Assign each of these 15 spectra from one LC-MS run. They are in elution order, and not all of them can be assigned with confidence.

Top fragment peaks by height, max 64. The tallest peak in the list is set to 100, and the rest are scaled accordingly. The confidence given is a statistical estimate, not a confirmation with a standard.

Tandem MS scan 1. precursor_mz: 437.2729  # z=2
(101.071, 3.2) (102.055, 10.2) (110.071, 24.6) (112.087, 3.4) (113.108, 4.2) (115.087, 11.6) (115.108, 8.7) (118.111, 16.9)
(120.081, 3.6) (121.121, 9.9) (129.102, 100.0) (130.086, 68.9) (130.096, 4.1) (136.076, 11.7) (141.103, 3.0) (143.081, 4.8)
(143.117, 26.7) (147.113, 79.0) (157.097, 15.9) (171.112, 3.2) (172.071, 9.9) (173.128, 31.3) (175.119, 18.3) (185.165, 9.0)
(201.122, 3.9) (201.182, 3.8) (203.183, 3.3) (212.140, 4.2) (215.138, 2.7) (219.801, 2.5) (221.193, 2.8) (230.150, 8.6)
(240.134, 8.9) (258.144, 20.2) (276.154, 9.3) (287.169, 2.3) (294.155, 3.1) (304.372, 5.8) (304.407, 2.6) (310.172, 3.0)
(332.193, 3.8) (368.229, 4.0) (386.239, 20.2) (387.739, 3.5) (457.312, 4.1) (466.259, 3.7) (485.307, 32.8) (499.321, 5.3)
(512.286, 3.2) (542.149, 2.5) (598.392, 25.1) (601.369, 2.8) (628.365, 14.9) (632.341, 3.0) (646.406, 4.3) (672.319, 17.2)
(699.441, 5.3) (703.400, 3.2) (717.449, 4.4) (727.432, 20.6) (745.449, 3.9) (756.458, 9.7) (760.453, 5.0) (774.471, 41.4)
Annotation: 102.06 [imm(E)], 129.10 [y1-H2O], 130.09 [y1-NH3], 147.11 [y1], 230.15 [a2], 240.13 [b2-H2O], 258.14 [b2], 276.15 [y2], 368.23 [b3-H2O], 386.24 [b3], 457.31 [a4], 485.31 [b4], 598.39 [b5], 699.44 [a6], 727.43 [b6], 745.45 [y6]
Leading candidate: KEKVLEK
Estimated probability: 80%
Precursor neutral mass: 872.531 Da

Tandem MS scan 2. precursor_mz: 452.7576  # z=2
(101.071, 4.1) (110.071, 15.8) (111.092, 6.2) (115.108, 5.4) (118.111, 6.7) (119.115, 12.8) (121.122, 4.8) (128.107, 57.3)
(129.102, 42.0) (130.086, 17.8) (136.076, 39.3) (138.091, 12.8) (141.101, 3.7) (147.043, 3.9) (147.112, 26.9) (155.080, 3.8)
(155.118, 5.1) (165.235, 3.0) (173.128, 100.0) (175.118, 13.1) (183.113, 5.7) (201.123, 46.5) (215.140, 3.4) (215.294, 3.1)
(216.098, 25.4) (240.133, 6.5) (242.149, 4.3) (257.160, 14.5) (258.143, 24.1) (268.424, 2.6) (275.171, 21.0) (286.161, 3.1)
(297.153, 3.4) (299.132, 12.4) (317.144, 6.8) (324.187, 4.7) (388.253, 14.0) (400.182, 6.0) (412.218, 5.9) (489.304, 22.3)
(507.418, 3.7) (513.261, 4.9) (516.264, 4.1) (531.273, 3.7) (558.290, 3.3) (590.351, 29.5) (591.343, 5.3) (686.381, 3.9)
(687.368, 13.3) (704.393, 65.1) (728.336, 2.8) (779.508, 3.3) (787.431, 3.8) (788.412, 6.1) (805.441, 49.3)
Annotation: 101.07 [imm(Q)], 129.10 [y1-H2O], 130.09 [y1-NH3], 147.11 [y1], 173.13 [a2], 183.11 [b2-H2O], 201.12 [b2], 215.14 [int TL], 216.10 [int NT], 242.15 [int LQ], 257.16 [y2-H2O], 258.14 [y2-NH3], 275.17 [y2], 297.15 [b3-H2O], 299.13 [int NTT-H2O], 317.14 [int NTT], 388.25 [y3], 489.30 [y4], 590.35 [y5], 686.38 [y6-H2O], 687.37 [y6-NH3], 704.39 [y6]
Leading candidate: SINTTLQK
Estimated probability: 98%
Theoretical neutral mass: 903.5025 Da
Mass error: -2.1 ppm
Explained intensity: 62%
Backbone bonds with an ion: 6 of 7
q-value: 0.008
Precursor neutral mass: 903.501 Da

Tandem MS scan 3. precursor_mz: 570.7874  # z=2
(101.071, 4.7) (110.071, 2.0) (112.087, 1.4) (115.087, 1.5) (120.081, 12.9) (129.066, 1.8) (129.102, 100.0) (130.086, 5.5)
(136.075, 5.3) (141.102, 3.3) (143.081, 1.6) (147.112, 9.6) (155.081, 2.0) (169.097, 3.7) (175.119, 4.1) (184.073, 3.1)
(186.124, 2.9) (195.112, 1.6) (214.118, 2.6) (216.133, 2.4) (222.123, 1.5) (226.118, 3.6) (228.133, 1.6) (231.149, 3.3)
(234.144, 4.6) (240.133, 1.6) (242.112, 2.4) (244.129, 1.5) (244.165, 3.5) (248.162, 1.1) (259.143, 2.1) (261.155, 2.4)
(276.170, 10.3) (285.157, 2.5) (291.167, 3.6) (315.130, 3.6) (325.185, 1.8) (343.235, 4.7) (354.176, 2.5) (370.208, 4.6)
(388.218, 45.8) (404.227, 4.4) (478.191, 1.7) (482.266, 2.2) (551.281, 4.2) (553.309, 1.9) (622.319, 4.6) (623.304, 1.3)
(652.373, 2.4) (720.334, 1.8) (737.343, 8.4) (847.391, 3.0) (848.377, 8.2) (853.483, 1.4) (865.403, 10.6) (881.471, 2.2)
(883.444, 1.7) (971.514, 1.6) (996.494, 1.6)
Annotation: none made
Leading candidate: not identified
Precursor neutral mass: 1139.560 Da

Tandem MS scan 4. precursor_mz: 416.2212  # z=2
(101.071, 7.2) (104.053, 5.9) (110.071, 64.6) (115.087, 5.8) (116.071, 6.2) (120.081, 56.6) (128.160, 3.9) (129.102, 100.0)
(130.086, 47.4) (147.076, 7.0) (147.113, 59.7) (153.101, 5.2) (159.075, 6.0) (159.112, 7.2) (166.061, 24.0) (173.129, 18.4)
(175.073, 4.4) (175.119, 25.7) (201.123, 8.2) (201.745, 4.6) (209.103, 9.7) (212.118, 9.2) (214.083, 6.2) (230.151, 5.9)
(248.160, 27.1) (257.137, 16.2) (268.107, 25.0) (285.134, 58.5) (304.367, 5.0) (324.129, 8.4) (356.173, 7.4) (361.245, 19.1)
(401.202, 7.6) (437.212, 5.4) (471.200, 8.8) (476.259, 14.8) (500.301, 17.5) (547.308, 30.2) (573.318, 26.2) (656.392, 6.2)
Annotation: 110.07 [imm(H)], 120.08 [imm(F)], 129.10 [y1-H2O], 130.09 [y1-NH3], 147.11 [y1], 230.15 [y2-H2O], 248.16 [y2], 257.14 [a2], 285.13 [b2], 324.13 [int HDA], 361.25 [y3], 401.20 [int DALT], 437.21 [int HDAL], 471.20 [b4], 547.31 [y5]
Leading candidate: FHDALTK
Estimated probability: 60%
Precursor neutral mass: 830.428 Da

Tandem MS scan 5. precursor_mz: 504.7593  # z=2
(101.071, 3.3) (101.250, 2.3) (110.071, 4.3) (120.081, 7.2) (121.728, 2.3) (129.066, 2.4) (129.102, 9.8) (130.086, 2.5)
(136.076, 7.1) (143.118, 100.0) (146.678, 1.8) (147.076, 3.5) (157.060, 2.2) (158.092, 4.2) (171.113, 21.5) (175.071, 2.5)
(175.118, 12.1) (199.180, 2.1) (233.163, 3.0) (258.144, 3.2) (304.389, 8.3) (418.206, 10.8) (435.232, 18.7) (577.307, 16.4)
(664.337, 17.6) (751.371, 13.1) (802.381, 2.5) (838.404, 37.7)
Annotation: 136.08 [imm(Y)], 143.12 [a2], 147.08 [int SS-CO], 157.06 [int SS-H2O], 158.09 [y1-NH3], 171.11 [b2], 175.07 [int SS], 175.12 [y1], 258.14 [b3], 418.21 [y3-NH3], 435.23 [y3], 577.31 [y5], 664.34 [y6], 751.37 [y7], 838.40 [y8]
Leading candidate: GISSSAAPYR
Estimated probability: 95%
Theoretical neutral mass: 1007.5036 Da
Mass error: +0.4 ppm
Explained intensity: 84%
Backbone bonds with an ion: 6 of 9
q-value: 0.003
Precursor neutral mass: 1007.504 Da

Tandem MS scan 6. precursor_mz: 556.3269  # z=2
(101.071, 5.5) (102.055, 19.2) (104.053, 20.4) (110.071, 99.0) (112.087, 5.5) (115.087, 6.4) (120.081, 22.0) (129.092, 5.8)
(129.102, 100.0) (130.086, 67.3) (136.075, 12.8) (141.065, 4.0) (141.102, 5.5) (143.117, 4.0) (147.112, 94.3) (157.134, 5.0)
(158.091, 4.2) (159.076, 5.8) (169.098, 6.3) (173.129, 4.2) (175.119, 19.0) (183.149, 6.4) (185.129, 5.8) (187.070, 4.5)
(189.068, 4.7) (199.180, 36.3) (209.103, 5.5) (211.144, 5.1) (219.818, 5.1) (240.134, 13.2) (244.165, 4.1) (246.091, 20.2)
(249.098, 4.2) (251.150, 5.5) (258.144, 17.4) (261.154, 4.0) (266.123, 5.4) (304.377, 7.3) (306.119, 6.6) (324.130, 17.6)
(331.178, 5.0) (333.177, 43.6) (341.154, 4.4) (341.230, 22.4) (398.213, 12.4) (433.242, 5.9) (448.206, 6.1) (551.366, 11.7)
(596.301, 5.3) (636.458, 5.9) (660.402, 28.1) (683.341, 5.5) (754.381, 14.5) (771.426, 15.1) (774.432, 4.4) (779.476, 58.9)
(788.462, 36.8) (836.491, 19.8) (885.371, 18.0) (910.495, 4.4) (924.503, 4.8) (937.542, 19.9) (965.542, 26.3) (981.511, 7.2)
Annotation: 102.06 [imm(E)], 112.09 [imm(R-NH3)], 129.10 [y1-H2O], 130.09 [y1-NH3], 147.11 [y1], 157.13 [a2], 185.13 [b2], 258.14 [y2-H2O], 333.18 [y3], 341.23 [b3], 448.21 [y4], 551.37 [b5], 771.43 [y7], 779.48 [b7], 836.49 [b8], 910.50 [y8-NH3], 937.54 [a9], 965.54 [b9]
Leading candidate: IARPLIDGEK
Estimated probability: 95%
Theoretical neutral mass: 1110.6397 Da
Mass error: -0.4 ppm
Explained intensity: 50%
Backbone bonds with an ion: 7 of 9
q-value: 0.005
Precursor neutral mass: 1110.639 Da

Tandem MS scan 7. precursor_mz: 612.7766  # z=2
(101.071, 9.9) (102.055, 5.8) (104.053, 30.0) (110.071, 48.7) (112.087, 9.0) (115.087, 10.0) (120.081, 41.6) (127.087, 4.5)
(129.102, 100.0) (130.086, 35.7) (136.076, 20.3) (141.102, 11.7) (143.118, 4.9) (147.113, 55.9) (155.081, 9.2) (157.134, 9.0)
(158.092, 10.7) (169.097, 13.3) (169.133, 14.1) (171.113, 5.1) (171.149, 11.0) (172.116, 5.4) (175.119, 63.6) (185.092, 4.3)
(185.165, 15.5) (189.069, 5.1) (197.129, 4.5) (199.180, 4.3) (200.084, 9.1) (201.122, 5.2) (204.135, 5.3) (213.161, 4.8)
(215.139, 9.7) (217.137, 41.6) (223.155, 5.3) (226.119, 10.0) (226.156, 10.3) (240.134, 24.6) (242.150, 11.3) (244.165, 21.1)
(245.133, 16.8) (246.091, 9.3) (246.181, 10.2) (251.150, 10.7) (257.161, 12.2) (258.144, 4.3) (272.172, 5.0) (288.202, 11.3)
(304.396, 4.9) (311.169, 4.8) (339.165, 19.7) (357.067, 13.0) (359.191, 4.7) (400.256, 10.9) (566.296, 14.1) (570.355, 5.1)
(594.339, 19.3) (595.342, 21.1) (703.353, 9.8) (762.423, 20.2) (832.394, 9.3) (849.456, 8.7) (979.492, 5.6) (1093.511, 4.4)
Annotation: 101.07 [imm(Q)], 102.06 [imm(E)], 104.05 [imm(M)], 110.07 [imm(H)], 120.08 [imm(F)], 129.10 [y1-H2O], 130.09 [y1-NH3], 147.11 [y1], 189.07 [b2], 246.09 [b3], 566.30 [y5], 703.35 [y6], 832.39 [y7], 1093.51 [y10]
Leading candidate: MGGFEHSQGFK
Estimated probability: 95%
Theoretical neutral mass: 1223.5393 Da
Mass error: -0.6 ppm
Explained intensity: 39%
Backbone bonds with an ion: 7 of 10
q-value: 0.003
Precursor neutral mass: 1223.539 Da

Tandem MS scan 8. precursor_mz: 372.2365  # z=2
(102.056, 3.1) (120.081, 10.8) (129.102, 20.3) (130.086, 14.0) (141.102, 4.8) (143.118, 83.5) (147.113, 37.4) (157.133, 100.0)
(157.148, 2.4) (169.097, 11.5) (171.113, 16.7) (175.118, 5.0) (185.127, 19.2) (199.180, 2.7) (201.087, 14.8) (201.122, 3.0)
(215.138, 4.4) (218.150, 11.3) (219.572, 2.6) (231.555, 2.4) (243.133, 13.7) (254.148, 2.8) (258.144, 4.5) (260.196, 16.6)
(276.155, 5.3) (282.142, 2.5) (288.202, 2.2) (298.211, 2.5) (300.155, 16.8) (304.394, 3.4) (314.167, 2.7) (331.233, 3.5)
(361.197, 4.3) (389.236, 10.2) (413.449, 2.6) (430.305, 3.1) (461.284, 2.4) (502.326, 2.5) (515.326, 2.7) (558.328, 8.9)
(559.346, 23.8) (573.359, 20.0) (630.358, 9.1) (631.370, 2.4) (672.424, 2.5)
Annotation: none made
Leading candidate: unassigned
Precursor neutral mass: 742.458 Da

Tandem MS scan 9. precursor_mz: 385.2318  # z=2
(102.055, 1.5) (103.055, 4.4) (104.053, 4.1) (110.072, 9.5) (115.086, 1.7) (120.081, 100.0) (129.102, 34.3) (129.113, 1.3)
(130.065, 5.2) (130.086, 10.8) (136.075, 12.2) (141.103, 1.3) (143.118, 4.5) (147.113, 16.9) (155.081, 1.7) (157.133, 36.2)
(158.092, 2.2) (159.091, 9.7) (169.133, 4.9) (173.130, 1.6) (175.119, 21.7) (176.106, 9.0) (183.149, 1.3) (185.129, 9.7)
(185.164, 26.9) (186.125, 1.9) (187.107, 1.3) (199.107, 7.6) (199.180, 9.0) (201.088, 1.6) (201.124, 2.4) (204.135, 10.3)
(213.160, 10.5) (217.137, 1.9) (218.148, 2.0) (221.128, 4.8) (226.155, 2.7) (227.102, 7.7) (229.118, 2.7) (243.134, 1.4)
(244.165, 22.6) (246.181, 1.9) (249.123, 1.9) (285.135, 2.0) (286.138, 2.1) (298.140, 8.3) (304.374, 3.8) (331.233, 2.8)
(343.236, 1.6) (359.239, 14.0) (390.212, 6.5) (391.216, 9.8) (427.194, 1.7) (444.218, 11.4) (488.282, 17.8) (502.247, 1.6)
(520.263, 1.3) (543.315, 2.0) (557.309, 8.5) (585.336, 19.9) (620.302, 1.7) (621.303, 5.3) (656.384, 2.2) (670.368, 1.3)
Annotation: none made
Leading candidate: unassigned
Precursor neutral mass: 768.449 Da

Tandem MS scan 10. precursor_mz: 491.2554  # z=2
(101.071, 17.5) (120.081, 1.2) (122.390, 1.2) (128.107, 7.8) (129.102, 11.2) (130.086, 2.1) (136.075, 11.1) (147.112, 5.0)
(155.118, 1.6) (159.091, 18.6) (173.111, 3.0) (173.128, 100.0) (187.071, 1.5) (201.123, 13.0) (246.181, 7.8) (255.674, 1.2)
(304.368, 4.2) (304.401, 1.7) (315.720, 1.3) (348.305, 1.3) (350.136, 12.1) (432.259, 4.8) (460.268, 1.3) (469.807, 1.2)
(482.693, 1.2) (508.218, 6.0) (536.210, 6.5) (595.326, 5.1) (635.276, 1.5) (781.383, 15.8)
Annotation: 129.10 [y1-H2O], 130.09 [y1-NH3], 136.08 [imm(Y)], 147.11 [y1], 159.09 [imm(W)], 173.13 [a2], 187.07 [int AD], 201.12 [b2], 246.18 [y2], 350.14 [int ADY], 432.26 [y3], 536.21 [int ADYW], 595.33 [y4], 781.38 [y6]
Leading candidate: TVADYWVK
Estimated probability: 90%
Theoretical neutral mass: 980.4967 Da
Mass error: -0.5 ppm
Explained intensity: 80%
Backbone bonds with an ion: 5 of 7
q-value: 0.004
Precursor neutral mass: 980.496 Da

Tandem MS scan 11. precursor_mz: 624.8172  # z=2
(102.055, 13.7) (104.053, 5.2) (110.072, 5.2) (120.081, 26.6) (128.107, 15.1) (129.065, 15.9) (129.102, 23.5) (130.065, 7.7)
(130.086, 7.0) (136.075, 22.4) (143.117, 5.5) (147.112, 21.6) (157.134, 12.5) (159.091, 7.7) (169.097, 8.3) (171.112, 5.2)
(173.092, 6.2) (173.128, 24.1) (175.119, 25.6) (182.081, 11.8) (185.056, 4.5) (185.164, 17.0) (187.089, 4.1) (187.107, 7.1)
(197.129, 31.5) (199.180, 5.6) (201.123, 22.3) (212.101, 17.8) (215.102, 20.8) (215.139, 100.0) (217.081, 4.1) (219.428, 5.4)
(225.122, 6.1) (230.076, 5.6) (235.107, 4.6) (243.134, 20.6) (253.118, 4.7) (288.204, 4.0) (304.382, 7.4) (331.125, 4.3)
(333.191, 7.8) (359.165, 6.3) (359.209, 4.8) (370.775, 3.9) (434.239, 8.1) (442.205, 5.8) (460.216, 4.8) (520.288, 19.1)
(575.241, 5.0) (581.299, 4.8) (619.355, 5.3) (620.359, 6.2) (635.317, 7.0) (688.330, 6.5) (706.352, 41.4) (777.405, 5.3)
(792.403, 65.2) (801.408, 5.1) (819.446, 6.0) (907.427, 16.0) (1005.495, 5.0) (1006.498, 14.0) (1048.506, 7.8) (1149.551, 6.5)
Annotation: 102.06 [a1], 120.08 [imm(F)], 129.10 [y1-H2O], 130.09 [y1-NH3], 147.11 [y1], 159.09 [imm(W)], 215.14 [a2], 225.12 [b2-H2O], 243.13 [b2], 333.19 [y2], 434.24 [y3], 460.22 [int PNFT], 792.40 [y6], 907.43 [y7], 1006.50 [y8]
Leading candidate: EIVDPNFTWK
Estimated probability: 98%
Theoretical neutral mass: 1247.6186 Da
Mass error: +1.0 ppm
Explained intensity: 41%
Backbone bonds with an ion: 6 of 9
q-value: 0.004
Precursor neutral mass: 1247.620 Da

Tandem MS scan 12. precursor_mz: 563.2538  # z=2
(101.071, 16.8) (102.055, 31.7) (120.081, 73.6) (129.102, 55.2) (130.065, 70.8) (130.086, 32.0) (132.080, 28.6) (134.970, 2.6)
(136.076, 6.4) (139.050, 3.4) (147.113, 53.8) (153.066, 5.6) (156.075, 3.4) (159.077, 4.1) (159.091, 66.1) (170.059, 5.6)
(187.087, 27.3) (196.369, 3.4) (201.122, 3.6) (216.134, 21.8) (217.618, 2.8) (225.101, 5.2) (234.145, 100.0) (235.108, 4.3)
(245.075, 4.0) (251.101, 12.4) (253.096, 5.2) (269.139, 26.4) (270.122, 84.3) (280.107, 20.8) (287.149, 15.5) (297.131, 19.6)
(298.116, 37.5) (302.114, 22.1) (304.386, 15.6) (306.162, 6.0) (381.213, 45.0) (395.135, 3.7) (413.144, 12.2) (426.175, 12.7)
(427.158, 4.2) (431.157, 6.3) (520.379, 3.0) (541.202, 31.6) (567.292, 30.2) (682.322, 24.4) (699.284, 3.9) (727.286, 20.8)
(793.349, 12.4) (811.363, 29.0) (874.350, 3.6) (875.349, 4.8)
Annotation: 101.07 [a1], 102.06 [imm(E)], 120.08 [imm(F)], 129.10 [y1-H2O], 130.09 [y1-NH3], 147.11 [y1], 159.09 [imm(W)], 216.13 [y2-H2O], 234.15 [y2], 235.11 [int FS], 245.08 [int ED], 287.15 [a2], 297.13 [b2-H2O], 298.12 [b2-NH3], 302.11 [int DW], 381.21 [y3], 413.14 [int WED-H2O], 426.18 [b3-H2O], 427.16 [b3-NH3], 431.16 [int WED], 541.20 [b4-H2O], 567.29 [y4], 682.32 [y5], 727.29 [b5-H2O], 793.35 [y6-H2O], 811.36 [y6], 874.35 [b6-H2O]
Leading candidate: QWEDWFSK
Estimated probability: 98%
Theoretical neutral mass: 1124.4927 Da
Mass error: +0.3 ppm
Explained intensity: 69%
Backbone bonds with an ion: 6 of 7
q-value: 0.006
Precursor neutral mass: 1124.493 Da

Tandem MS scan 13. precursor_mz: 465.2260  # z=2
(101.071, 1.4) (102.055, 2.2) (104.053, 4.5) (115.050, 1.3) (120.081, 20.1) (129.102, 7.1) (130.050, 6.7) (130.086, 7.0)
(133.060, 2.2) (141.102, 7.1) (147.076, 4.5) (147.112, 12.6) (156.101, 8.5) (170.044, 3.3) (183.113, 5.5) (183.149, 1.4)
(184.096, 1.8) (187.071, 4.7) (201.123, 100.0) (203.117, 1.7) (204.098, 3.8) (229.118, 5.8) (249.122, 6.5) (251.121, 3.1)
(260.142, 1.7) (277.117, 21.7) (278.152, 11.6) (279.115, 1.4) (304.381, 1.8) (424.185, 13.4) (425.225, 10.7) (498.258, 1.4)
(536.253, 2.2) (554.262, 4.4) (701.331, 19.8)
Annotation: 102.06 [imm(E)], 104.05 [imm(M)], 120.08 [imm(F)], 129.10 [y1-H2O], 130.09 [y1-NH3], 147.11 [y1], 201.12 [a2], 229.12 [b2], 249.12 [int FE-CO], 251.12 [int FM-CO], 260.14 [y2-H2O], 277.12 [int FE], 278.15 [y2], 279.12 [int FM], 424.19 [int FEF], 425.23 [y3], 536.25 [y4-H2O], 554.26 [y4], 701.33 [y5]
Leading candidate: DIFEFMK
Estimated probability: 90%
Theoretical neutral mass: 928.4364 Da
Mass error: +1.1 ppm
Explained intensity: 82%
Backbone bonds with an ion: 5 of 6
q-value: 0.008
Precursor neutral mass: 928.437 Da

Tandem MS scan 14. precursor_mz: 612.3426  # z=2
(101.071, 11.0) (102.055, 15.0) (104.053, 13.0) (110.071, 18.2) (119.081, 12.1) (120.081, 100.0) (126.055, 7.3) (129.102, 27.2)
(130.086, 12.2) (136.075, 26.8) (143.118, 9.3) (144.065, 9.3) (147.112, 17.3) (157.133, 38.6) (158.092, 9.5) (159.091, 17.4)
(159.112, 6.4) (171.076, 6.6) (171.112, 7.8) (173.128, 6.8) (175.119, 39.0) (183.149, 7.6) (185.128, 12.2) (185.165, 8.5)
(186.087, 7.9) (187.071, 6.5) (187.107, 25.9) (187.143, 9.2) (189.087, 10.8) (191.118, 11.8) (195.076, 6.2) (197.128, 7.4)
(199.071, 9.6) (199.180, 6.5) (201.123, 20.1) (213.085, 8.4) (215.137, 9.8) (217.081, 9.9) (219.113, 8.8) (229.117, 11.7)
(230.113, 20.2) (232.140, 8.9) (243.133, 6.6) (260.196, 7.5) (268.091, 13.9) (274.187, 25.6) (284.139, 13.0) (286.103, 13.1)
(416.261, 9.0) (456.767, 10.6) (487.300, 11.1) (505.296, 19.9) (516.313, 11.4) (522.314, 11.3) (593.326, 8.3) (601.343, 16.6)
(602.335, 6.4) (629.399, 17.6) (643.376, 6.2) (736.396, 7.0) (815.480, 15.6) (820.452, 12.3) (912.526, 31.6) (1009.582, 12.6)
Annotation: 102.06 [imm(E)], 158.09 [y1-NH3], 159.09 [imm(W)], 175.12 [y1], 187.11 [a2], 274.19 [y2], 456.77 [y7^2], 505.30 [y8^2], 516.31 [y4], 629.40 [y5], 815.48 [y6], 912.53 [y7], 1009.58 [y8]
Leading candidate: DVPPWILEVR
Estimated probability: 98%
Theoretical neutral mass: 1222.6710 Da
Mass error: -0.3 ppm
Explained intensity: 27%
Backbone bonds with an ion: 7 of 9
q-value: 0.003
Precursor neutral mass: 1222.671 Da

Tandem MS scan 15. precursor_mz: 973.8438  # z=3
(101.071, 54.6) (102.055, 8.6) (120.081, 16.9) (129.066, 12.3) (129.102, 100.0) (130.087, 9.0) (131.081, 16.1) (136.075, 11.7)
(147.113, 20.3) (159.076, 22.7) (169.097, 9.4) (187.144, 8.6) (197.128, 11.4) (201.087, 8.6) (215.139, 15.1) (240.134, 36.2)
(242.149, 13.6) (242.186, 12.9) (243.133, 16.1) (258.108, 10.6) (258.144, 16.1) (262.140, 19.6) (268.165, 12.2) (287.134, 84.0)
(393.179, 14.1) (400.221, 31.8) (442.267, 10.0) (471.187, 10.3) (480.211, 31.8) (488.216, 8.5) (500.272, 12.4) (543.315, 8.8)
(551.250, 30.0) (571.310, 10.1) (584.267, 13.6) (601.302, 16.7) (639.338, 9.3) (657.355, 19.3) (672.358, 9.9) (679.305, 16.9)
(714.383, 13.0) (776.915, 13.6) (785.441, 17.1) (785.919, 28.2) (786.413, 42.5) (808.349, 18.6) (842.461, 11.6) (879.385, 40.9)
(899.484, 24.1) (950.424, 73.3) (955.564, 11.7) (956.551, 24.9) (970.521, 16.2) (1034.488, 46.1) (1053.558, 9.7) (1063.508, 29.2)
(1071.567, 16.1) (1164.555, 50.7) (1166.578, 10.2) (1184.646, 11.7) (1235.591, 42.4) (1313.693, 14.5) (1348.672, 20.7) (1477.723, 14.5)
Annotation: none made
Leading candidate: not identified
Precursor neutral mass: 2918.510 Da

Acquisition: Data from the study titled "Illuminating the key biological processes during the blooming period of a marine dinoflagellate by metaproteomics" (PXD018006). In terms of species, the sample is from Prorocentrum donghaiense. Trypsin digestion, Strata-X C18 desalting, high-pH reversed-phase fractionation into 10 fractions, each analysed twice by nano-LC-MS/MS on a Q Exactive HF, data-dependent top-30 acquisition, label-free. Sample details: material: cells (field phytoplankton); setting: coastal sea, dinoflagellate bloom area; extract: tryptic peptides, high-pH reversed-phase fraction. For digestion, trypsin was used. MS instrument: Q Exactive HF | fragmentation: HCD.